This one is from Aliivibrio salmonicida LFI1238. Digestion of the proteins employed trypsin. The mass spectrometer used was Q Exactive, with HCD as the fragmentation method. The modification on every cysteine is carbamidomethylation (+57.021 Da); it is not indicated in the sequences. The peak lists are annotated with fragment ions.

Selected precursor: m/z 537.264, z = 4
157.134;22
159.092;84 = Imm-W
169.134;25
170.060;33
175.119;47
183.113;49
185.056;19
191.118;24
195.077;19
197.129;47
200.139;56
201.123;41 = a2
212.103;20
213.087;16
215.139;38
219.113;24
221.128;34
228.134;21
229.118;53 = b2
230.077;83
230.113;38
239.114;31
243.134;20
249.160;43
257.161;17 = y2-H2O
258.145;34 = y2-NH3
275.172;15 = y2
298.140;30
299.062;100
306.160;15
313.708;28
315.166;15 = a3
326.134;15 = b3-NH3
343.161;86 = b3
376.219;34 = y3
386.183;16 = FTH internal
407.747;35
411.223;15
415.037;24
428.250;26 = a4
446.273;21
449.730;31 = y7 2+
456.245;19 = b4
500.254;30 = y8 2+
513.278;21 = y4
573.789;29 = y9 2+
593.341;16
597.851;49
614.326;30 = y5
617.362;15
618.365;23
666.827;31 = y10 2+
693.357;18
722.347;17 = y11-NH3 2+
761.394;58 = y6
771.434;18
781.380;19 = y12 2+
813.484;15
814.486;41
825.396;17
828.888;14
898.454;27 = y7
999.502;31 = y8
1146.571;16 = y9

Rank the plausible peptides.
LDNIETQWFTHFTHTQK - confident, 99%